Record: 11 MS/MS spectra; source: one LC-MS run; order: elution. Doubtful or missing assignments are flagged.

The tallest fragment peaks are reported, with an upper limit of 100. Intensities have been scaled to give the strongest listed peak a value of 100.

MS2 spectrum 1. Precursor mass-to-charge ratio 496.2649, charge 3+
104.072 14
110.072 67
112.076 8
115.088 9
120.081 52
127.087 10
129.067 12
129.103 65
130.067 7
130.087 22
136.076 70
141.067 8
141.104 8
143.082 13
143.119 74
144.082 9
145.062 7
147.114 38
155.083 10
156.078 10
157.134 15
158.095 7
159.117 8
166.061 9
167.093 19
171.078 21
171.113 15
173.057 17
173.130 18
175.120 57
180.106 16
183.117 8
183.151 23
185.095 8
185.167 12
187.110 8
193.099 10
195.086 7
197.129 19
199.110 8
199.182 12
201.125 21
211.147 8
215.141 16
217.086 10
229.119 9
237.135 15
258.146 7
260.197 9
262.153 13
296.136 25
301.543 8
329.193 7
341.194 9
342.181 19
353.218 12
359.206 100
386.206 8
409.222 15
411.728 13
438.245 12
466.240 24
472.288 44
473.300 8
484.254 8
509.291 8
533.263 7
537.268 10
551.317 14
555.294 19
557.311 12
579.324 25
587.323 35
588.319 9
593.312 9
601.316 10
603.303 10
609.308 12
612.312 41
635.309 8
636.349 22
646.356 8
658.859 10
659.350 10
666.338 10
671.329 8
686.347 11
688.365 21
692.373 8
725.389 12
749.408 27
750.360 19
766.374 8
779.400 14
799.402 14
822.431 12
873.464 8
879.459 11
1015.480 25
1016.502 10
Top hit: GITH[+57.0215]IGYTDLPSR
ID confidence: 0.60
Runners-up: [+57.0215]-GITHIGYTDLPSR (prob. 0.10)
The fragments leave the site open.
Annotated peaks for the first candidate:
| m/z | ion |
|---|---|
| 175.12 | y1 |
| 262.15 | y2 |
| 359.21 | y3 |
| 180.11 | y3^2+ |
| 472.29 | y4 |
| 587.32 | y5 |
| 688.37 | y6 |
| 171.11 | b2 |
| 466.24 | b4 |
| 579.32 | b5 |
| 636.35 | b6 |
| 799.40 | b7 |
| 1015.48 | b9 |
| 158.10 | y1-NH3 |
| 341.19 | y3-H2O |
| 342.18 | y3-NH3 |
| 671.33 | y6-NH3 |
| 143.12 | a2 |
| 438.25 | a4 |
| 409.22 | internal ITH[+57.0215] |
| 110.07 | Imm-H |
| 136.08 | Imm-Y |

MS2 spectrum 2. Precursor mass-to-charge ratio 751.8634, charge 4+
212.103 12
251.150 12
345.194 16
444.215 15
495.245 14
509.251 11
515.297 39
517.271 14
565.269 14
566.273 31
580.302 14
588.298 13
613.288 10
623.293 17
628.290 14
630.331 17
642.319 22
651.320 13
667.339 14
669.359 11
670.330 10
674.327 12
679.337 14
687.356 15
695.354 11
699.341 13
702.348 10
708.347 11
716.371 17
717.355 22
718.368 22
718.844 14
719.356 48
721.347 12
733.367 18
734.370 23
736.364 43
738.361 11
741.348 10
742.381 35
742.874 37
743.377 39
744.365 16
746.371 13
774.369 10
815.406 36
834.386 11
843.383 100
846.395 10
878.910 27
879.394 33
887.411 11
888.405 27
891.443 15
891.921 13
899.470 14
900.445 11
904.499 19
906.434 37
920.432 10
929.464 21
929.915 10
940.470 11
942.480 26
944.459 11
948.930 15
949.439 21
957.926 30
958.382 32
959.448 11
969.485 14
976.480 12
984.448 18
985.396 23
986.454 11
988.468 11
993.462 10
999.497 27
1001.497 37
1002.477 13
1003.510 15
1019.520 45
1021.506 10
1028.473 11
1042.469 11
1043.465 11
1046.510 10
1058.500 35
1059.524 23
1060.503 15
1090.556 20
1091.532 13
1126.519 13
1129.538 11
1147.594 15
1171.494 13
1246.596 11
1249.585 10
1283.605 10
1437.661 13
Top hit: GP[+15.9949]P[+15.9949]GPQGLP[+15.9949]GLAGTAGEP[+15.9949]GRDGNP[+15.9949]GSDGLP[+15.9949]GR
ID confidence: 0.20
Runners-up: GPP[+15.9949]GP[+15.9949]QGLP[+15.9949]GLAGTAGEP[+15.9949]GRDGNP[+15.9949]GSDGLP[+15.9949]GR (prob. 0.20)
The fragments leave the site open.
Annotated peaks for the first candidate:
| m/z | ion |
|---|---|
| 345.19 | y3 |
| 515.30 | y5 |
| 630.33 | y6 |
| 717.36 | y7 |
| 774.37 | y8 |
| 887.41 | y9 |
| 444.22 | y9^2+ |
| 1058.50 | y11 |
| 843.38 | y17^2+ |
| 878.91 | y18^2+ |
| 957.93 | y20^2+ |
| 993.46 | y21^2+ |
| 736.36 | b8 |
| 906.43 | b10 |
| 1019.52 | b11 |
| 1090.56 | b12 |
| 1147.59 | b13 |
| 1002.48 | b22^2+ |
| 613.29 | y6-NH3 |
| 699.34 | y7-H2O |
| 984.45 | y10-NH3 |
| 741.35 | y15-H2O^2+ |
| 834.39 | y17-H2O^2+ |
| 920.43 | y19-H2O^2+ |
| 948.93 | y20-H2O^2+ |
| 1126.52 | y24-NH3^2+ |
| 888.41 | b10-H2O |
| 1001.50 | b11-H2O |
| 949.44 | y20-H2O^2+ M+1 |

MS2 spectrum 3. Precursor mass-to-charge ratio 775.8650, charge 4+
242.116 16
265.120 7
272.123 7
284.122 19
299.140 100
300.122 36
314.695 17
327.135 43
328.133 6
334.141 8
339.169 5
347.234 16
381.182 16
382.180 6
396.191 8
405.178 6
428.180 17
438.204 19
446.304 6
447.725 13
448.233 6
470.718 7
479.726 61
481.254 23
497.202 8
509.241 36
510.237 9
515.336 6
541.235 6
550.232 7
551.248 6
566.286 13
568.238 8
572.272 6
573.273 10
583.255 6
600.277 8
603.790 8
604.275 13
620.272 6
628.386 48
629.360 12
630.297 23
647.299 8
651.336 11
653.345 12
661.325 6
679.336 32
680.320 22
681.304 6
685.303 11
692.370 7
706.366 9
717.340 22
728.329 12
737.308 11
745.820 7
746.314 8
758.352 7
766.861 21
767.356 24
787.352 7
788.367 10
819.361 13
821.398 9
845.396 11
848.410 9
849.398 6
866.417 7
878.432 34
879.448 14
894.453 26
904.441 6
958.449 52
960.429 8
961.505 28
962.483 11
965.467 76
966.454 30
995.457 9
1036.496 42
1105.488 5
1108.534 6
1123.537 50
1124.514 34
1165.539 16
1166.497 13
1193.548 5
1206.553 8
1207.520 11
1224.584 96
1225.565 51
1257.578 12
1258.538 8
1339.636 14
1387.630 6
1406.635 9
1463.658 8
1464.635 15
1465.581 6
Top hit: GLP[+15.9949]GPP[+15.9949]GAP[+15.9949]GPQGFQGPPGEP[+15.9949]GEP[+15.9949]GASGPM[+15.9949]GPR
ID confidence: 0.30
Annotated peaks:
| m/z | ion |
|---|---|
| 573.27 | y5 |
| 630.30 | y6 |
| 717.34 | y7 |
| 788.37 | y8 |
| 845.40 | y9 |
| 958.45 | y10 |
| 479.73 | y10^2+ |
| 1257.58 | y13 |
| 819.36 | y17^2+ |
| 679.34 | b8 |
| 849.40 | b10 |
| 447.73 | y10-CH4SO^2+ |
| 470.72 | y10-H2O^2+ |
| 1193.55 | y13-CH4SO |
| 620.27 | y13-H2O^2+ |
| 661.33 | b8-H2O |

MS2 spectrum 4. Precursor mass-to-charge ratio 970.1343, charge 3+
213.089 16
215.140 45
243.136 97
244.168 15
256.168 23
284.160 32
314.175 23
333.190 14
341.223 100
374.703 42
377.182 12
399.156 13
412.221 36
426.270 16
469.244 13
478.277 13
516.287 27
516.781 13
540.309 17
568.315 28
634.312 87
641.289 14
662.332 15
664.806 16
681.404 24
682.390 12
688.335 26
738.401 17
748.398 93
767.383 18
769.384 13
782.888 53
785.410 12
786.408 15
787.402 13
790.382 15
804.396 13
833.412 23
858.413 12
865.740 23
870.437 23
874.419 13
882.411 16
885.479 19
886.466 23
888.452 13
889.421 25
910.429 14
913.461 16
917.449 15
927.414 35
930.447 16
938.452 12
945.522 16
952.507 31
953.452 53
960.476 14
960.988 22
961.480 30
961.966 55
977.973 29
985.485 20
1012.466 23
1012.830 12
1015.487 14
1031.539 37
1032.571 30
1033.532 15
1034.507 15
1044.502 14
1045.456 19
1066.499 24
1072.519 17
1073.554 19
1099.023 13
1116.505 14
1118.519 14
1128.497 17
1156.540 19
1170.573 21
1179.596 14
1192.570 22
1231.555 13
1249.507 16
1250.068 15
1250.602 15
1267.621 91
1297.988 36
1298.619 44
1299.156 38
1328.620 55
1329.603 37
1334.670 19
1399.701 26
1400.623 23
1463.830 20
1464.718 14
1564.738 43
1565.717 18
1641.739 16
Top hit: LEAPDADELPK[+14.0157]GEFDPGQDTYQHPPK
ID confidence: 0.45
Runners-up: LEAPDADELPKGE[+14.0157]FDPGQDTYQHPPK (prob. 0.20); LEAPDADELPKGEFD[+14.0157]PGQDTYQHPPK (prob. 0.15)
The fragments leave the site open.
Annotated peaks for the first candidate:
| m/z | ion |
|---|---|
| 244.17 | y2 |
| 341.22 | y3 |
| 478.28 | y4 |
| 769.38 | y6 |
| 870.44 | y7 |
| 985.49 | y8 |
| 1170.57 | y10 |
| 1267.62 | y11 |
| 634.31 | y11^2+ |
| 977.97 | y17^2+ |
| 1034.51 | y18^2+ |
| 1099.02 | y19^2+ |
| 1156.54 | y20^2+ |
| 865.74 | y23^3+ |
| 243.14 | b2 |
| 314.18 | b3 |
| 1250.60 | b12 |
| 1641.74 | b15 |
| 889.42 | b17-H2O^2+ |
| 953.45 | b18-H2O^2+ |
| 215.14 | a2 |
| 399.16 | internal PDAD |
| 688.34 | internal PK[+14.0157]GEFD |

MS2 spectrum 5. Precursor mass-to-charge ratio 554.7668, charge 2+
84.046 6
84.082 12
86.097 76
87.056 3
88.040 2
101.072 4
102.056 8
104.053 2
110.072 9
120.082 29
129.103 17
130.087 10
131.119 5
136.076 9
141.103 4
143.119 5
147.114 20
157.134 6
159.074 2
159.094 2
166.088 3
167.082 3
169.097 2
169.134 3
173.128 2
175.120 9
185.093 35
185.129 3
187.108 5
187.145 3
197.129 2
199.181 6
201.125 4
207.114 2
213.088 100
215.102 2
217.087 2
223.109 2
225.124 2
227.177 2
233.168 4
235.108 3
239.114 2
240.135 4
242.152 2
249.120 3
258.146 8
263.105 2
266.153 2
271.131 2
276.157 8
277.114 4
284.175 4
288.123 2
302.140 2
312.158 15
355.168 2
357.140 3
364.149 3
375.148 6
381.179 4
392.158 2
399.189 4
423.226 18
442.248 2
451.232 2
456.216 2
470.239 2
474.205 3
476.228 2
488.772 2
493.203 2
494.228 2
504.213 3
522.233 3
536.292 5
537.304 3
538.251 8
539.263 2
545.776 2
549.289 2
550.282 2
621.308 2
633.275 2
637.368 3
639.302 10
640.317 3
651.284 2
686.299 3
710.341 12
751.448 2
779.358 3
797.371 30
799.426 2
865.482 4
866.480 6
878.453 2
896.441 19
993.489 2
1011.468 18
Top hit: PDVSATDFEK
ID confidence: 0.99
Annotated peaks:
| m/z | ion |
|---|---|
| 147.11 | y1 |
| 276.16 | y2 |
| 423.23 | y3 |
| 538.25 | y4 |
| 639.30 | y5 |
| 710.34 | y6 |
| 797.37 | y7 |
| 896.44 | y8 |
| 1011.47 | y9 |
| 213.09 | b2 |
| 312.16 | b3 |
| 399.19 | b4 |
| 686.30 | b7 |
| 129.10 | y1-H2O |
| 130.09 | y1-NH3 |
| 258.15 | y2-H2O |
| 779.36 | y7-H2O |
| 381.18 | b4-H2O |
| 185.09 | a2 |
| 169.10 | internal VS-H2O |
| 187.11 | internal VS |
| 215.10 | internal DV |
| 235.11 | internal DF-CO |
| 263.11 | internal DF |
| 288.12 | internal ATD |
| 84.05 | Imm-E-H2O |
| 84.08 | Imm-K-NH3 |
| 88.04 | Imm-D |
| 102.06 | Imm-E |
| 120.08 | Imm-F |

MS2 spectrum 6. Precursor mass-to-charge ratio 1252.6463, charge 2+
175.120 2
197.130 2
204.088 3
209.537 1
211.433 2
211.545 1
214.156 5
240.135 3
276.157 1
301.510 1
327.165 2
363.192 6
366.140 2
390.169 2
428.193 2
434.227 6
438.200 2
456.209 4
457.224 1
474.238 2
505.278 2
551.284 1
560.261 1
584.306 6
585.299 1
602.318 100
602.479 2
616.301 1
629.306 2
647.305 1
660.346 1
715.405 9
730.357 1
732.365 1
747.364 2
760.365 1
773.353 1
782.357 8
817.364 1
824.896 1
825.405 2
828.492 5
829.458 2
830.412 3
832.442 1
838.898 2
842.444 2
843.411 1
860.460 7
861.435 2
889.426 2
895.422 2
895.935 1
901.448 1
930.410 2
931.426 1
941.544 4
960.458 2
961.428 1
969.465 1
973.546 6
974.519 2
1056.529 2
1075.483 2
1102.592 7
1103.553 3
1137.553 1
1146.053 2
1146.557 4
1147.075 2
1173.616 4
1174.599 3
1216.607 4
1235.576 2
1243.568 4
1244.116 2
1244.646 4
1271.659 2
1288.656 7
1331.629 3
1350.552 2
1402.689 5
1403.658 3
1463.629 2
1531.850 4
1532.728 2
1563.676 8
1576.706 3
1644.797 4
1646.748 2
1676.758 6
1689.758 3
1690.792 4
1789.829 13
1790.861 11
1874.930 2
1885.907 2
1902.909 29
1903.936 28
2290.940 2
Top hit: AK[+14.0157]PYEGSILEADC[+57.0215]DILIPAASEK
ID confidence: 0.85
Annotated peaks:
| m/z | ion |
|---|---|
| 276.16 | y2 |
| 363.19 | y3 |
| 434.23 | y4 |
| 602.32 | y6 |
| 715.41 | y7 |
| 828.49 | y8 |
| 1216.61 | y11 |
| 1331.63 | y12 |
| 1402.69 | y13 |
| 1644.80 | y15 |
| 1146.05 | y21^2+ |
| 214.16 | b2 |
| 660.35 | b6 |
| 747.36 | b7 |
| 860.46 | b8 |
| 973.55 | b9 |
| 1102.59 | b10 |
| 1173.62 | b11 |
| 1288.66 | b12 |
| 1563.68 | b14 |
| 782.36 | b14^2+ |
| 1676.76 | b15 |
| 838.90 | b15^2+ |
| 895.42 | b16^2+ |
| 584.31 | y6-H2O |
| 1137.55 | y21-NH3^2+ |
| 197.13 | b2-NH3 |
| 585.30 | b5-H2O |
| 842.44 | b8-H2O |
| 843.41 | b8-NH3 |
| 773.35 | b14-H2O^2+ |
| 1885.91 | b17-NH3 |
| 1244.12 | p-NH3^2+ |
| 240.14 | internal PAA |
| 327.17 | internal PAAS |
| 390.17 | internal PYE |
| 456.21 | internal PAASE |
| 647.31 | internal PYEGSI |
| 1146.56 | y21^2+ M+1 |

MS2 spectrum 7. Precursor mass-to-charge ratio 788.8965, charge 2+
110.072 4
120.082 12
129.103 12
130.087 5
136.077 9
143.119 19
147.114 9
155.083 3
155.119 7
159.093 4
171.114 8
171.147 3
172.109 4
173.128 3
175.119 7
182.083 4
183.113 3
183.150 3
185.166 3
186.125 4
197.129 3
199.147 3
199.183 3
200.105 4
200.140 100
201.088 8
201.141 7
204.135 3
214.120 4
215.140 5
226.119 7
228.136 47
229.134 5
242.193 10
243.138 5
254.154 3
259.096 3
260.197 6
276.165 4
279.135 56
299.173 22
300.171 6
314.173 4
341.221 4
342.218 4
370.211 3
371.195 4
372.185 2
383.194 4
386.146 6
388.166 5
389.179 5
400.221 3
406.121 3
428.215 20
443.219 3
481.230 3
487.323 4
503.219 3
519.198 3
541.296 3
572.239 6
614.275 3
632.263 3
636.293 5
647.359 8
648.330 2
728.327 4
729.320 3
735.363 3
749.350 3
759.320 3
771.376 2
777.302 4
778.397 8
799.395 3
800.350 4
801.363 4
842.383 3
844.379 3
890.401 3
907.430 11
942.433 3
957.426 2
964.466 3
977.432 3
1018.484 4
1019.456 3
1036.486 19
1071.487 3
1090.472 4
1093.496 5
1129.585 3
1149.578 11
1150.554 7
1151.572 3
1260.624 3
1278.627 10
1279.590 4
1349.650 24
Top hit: [+57.0215]-AVAEIEEMC[+57.0215]NILK
ID confidence: 0.70
Annotated peaks:
| m/z | ion |
|---|---|
| 147.11 | y1 |
| 260.20 | y2 |
| 487.32 | y4 |
| 647.36 | y5 |
| 778.40 | y6 |
| 907.43 | y7 |
| 1036.49 | y8 |
| 1149.58 | y9 |
| 1278.63 | y10 |
| 1349.65 | y11 |
| 228.14 | b2 |
| 299.17 | b3 |
| 428.22 | b4 |
| 541.30 | b5 |
| 799.40 | b7 |
| 1090.47 | b9 |
| 129.10 | y1-H2O |
| 130.09 | y1-NH3 |
| 890.40 | y7-NH3 |
| 1018.48 | y8-H2O |
| 1019.46 | y8-NH3 |
| 1260.62 | y10-H2O |
| 200.14 | a2 |
| 400.22 | a4 |
| 143.12 | internal VA-CO |
| 171.11 | internal VA |
| 201.09 | internal AE |
| 215.14 | internal EI-CO |
| 243.14 | internal EI |
| 259.10 | internal EE |
| 314.17 | internal AEI |
| 341.22 | internal NIL |
| 388.17 | internal C[+57.0215]NI |
| 406.12 | internal MC[+57.0215]N |
| 443.22 | internal AEIE |
| 503.22 | internal IEEM |

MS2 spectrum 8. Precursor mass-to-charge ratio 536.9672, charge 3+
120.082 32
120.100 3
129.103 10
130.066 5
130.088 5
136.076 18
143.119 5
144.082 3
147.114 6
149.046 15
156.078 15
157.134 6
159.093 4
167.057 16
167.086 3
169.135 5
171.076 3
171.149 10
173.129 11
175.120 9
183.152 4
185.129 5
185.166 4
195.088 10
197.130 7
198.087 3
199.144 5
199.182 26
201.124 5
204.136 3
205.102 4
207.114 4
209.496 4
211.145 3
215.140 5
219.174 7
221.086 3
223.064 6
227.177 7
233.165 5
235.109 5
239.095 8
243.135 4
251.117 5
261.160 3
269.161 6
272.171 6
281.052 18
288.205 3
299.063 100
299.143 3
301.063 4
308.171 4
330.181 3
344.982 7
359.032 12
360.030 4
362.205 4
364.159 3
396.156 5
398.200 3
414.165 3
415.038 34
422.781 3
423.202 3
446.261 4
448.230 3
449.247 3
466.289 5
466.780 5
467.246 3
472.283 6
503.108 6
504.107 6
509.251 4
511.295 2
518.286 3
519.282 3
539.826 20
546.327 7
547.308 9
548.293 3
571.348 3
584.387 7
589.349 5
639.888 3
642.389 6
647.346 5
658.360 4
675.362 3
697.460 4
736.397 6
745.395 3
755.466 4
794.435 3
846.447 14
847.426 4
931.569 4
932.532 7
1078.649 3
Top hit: ESNTVFSFLGLK[+14.0157]PR
ID confidence: 0.35
Annotated peaks:
| m/z | ion |
|---|---|
| 175.12 | y1 |
| 272.17 | y2 |
| 584.39 | y5 |
| 697.46 | y6 |
| 422.78 | y7^2+ |
| 931.57 | y8 |
| 466.29 | y8^2+ |
| 1078.65 | y9 |
| 539.83 | y9^2+ |
| 589.35 | y10^2+ |
| 639.89 | y11^2+ |
| 414.17 | b4-H2O |
| 120.08 | Imm-F |

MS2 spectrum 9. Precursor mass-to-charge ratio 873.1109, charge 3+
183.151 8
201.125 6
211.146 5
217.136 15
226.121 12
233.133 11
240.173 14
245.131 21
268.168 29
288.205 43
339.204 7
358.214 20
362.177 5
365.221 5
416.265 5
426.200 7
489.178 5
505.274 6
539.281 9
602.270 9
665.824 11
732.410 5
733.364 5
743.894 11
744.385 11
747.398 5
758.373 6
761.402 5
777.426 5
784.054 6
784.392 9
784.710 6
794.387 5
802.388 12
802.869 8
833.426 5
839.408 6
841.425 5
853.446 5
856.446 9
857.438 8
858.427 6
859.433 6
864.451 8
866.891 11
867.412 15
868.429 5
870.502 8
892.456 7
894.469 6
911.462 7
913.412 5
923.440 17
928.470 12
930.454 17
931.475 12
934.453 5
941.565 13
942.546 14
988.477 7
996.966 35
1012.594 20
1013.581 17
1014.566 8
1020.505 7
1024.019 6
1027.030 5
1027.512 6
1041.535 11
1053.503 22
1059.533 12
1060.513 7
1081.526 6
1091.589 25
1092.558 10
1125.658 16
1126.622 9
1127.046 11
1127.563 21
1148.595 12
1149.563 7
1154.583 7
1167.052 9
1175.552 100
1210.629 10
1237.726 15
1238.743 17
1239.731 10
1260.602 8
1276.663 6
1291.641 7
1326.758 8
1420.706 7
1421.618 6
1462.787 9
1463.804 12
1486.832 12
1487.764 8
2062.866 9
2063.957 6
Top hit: PGIPFLFLEASDRDEPGTANSDLR
ID confidence: 0.99
Annotated peaks:
| m/z | ion |
|---|---|
| 288.21 | y2 |
| 833.43 | y8 |
| 930.45 | y9 |
| 665.82 | y12^2+ |
| 866.89 | y16^2+ |
| 923.44 | y17^2+ |
| 996.97 | y18^2+ |
| 1053.50 | y19^2+ |
| 1127.05 | y20^2+ |
| 1175.55 | y21^2+ |
| 784.05 | y21^3+ |
| 1260.60 | y23^2+ |
| 268.17 | b3 |
| 365.22 | b4 |
| 1014.57 | b9 |
| 758.37 | y7-H2O |
| 1167.05 | y21-NH3^2+ |
| 240.17 | a3 |
| 867.41 | p-NH3^3+ |
| 358.21 | internal IPF |
| 784.39 | y21^3+ M+1 |

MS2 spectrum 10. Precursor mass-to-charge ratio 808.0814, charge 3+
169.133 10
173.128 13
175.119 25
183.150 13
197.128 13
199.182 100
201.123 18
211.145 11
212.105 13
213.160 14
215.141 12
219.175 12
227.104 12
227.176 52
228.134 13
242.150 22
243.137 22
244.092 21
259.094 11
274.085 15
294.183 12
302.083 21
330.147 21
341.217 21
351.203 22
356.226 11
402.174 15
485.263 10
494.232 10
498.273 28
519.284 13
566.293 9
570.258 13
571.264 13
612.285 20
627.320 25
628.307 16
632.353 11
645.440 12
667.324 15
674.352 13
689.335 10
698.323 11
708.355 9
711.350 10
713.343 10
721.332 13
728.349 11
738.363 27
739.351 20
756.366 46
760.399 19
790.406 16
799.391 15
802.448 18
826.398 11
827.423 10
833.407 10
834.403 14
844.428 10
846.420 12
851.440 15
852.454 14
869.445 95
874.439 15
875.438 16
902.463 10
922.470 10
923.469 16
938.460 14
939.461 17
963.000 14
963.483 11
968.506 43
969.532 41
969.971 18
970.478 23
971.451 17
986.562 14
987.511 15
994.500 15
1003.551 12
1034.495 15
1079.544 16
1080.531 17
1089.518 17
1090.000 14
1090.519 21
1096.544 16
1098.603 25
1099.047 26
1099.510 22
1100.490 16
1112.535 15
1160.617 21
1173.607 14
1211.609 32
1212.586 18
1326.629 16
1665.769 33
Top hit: LLEEGSKPEEVDQVLEEFGFK
ID confidence: 0.99
Annotated peaks:
| m/z | ion |
|---|---|
| 294.18 | y2 |
| 351.20 | y3 |
| 498.27 | y4 |
| 627.32 | y5 |
| 756.37 | y6 |
| 869.45 | y7 |
| 968.51 | y8 |
| 1665.77 | y14 |
| 833.41 | y14^2+ |
| 227.18 | b2 |
| 485.26 | b4 |
| 1112.54 | b10 |
| 1211.61 | b11 |
| 1326.63 | b12 |
| 851.44 | y7-H2O |
| 1079.54 | y9-NH3 |
| 711.35 | y12-H2O^2+ |
| 1089.52 | y19-H2O^2+ |
| 1090.00 | y19-NH3^2+ |
| 199.18 | a2 |
| 341.22 | internal QVL |

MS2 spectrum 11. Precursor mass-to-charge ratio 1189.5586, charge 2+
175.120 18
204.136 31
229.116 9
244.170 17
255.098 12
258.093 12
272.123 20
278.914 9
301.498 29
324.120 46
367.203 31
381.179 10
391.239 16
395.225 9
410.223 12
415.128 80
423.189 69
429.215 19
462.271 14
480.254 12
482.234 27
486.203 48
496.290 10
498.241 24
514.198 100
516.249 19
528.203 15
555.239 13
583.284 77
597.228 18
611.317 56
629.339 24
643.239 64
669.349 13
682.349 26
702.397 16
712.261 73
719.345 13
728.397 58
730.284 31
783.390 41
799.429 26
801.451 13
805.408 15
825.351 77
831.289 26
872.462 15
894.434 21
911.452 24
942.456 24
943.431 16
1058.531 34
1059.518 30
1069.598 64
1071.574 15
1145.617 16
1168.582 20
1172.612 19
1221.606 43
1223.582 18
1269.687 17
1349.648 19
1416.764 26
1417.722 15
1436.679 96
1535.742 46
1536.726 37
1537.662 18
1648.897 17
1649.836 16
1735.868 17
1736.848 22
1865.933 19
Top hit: [+27.9949]-EPC[+57.0215]VESLVSQYFQTVTDYGK
ID confidence: 0.90
Annotated peaks:
| m/z | ion |
|---|---|
| 204.14 | y2 |
| 367.20 | y3 |
| 482.23 | y4 |
| 583.28 | y5 |
| 682.35 | y6 |
| 783.39 | y7 |
| 911.45 | y8 |
| 1058.53 | y9 |
| 1221.61 | y10 |
| 1349.65 | y11 |
| 1436.68 | y12 |
| 1535.74 | y13 |
| 1735.87 | y15 |
| 255.10 | b2 |
| 415.13 | b3 |
| 514.20 | b4 |
| 643.24 | b5 |
| 730.28 | b6 |
| 894.43 | y8-NH3 |
| 712.26 | b6-H2O |
| 825.35 | b7-H2O |
| 486.20 | a4 |
| 258.09 | internal PC[+57.0215] |

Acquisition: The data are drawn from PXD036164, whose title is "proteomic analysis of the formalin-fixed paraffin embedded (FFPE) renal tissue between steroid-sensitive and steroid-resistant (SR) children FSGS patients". The origin of the sample is Homo sapiens. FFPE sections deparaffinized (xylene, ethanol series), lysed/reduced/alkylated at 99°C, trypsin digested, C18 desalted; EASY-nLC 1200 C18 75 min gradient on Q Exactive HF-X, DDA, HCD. Sample details: material: kidney biopsy, formalin-fixed paraffin-embedded; clinical group: focal segmental glomerulosclerosis (children). Enzymatic digestion was performed using trypsin. Acquired with HCD fragmentation.